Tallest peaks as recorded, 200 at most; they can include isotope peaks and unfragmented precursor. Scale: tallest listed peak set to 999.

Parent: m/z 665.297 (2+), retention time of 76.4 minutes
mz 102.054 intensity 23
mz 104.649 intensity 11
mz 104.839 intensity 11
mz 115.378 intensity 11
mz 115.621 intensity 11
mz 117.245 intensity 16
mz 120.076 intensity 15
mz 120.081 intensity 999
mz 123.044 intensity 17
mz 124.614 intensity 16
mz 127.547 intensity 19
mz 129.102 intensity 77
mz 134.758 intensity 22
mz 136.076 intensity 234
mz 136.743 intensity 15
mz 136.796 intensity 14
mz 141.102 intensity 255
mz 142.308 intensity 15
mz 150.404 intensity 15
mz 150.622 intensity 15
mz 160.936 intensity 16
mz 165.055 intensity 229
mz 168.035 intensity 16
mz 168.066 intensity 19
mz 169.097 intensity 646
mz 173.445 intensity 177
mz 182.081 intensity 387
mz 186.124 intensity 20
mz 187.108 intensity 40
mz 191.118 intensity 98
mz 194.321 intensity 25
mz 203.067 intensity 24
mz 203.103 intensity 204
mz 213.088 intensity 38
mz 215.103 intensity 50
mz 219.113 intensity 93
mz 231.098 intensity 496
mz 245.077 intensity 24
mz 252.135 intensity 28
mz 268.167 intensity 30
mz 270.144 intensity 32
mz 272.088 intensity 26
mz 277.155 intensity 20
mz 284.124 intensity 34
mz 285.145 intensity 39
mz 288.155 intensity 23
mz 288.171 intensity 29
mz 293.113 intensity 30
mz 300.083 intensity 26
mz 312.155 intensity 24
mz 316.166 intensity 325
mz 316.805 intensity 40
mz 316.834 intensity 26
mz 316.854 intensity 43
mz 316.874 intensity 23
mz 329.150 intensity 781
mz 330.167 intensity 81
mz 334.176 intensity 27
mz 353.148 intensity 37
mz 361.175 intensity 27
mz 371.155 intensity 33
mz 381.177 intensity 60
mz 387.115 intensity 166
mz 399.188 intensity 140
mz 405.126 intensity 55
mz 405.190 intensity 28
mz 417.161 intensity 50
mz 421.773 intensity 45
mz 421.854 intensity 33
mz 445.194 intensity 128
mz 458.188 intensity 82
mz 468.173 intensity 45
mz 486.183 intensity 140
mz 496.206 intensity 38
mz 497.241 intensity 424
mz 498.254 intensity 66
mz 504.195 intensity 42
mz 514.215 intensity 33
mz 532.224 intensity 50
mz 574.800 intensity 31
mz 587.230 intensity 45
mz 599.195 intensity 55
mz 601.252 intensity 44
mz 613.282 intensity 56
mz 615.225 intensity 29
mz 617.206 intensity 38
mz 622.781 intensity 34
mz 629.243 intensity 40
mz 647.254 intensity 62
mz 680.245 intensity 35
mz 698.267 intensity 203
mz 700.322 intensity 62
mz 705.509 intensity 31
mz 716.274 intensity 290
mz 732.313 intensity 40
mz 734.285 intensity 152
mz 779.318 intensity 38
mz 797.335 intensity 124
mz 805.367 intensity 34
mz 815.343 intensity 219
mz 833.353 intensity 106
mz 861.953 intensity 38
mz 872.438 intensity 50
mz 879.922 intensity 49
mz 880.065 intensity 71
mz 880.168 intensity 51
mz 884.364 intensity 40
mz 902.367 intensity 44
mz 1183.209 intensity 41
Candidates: {"TEVDSDSVPAFY": "confident, 99%"}
Modifications: none
Share of listed intensity explained: 66%
Cleavages seen: 9 of 11
Protein's organism: Homo sapiens
Observed mass: 1328.579 Da
Order not shown by the fragments: T1-E2, P9-A10
Assignments: immonium E 102.05, immonium F 120.08, immonium Y 136.08, int. PA-CO 141.10, int. PA 169.10, y1 182.08, int. SV 187.11, int. AF-CO 191.12, int. DS 203.07, a2 203.10, b2-H2O 213.09, int. VD 215.10, int. AF 219.11, b2 231.10, int. VPA 268.17, b3-H2O 312.16, int. PAF 316.17, y2 329.15, b3 330.17, int. DSVP 399.19, int. DSDS 405.13, int. VDSD 417.16, b4 445.19, y4 497.24, b5-H2O 514.22, b5 532.22, b6-H2O 629.24, b6 647.25, b7-H2O 716.27, b7 734.29, b8-H2O 815.34, b8 833.35

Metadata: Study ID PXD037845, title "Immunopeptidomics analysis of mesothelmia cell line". Material from Homo sapiens was analysed. The spectra come from peptides that were not subjected to protease digestion. Recorded on Orbitrap Fusion.